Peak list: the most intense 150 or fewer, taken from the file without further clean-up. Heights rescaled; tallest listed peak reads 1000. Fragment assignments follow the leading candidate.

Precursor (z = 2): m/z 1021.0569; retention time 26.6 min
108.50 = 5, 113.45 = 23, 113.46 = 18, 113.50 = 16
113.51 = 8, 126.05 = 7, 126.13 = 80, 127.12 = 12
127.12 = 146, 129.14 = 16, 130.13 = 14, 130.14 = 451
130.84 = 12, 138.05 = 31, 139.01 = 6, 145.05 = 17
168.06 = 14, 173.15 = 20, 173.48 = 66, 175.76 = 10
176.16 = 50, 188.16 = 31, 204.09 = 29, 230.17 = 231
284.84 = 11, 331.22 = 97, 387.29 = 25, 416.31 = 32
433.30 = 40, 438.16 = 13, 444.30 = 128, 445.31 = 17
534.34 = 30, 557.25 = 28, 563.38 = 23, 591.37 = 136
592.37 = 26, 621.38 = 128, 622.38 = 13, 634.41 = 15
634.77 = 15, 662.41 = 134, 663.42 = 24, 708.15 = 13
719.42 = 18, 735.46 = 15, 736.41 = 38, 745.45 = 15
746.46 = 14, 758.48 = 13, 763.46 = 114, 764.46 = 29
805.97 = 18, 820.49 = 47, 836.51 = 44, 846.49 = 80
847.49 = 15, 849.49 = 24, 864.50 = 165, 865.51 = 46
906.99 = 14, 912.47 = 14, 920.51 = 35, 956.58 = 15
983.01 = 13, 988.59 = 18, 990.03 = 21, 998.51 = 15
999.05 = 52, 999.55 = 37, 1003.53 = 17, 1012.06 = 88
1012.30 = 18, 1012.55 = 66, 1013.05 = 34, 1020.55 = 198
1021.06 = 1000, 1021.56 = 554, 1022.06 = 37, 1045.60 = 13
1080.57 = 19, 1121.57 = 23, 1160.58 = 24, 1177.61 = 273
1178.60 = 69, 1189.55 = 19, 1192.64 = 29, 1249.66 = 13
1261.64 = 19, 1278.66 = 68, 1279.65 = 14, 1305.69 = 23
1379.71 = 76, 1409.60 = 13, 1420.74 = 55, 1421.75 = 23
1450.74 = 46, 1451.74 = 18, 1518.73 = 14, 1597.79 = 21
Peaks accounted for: nothing assigned
Interpretation: no reliable match

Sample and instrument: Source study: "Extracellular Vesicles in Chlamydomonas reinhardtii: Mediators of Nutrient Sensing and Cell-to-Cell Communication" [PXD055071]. Sample organism: Chlamydomonas reinhardtii. Sample details: material: extracellular vesicles from culture medium. Protein cleavage by trypsin. Spectra were recorded on Orbitrap Fusion using HCD fragmentation.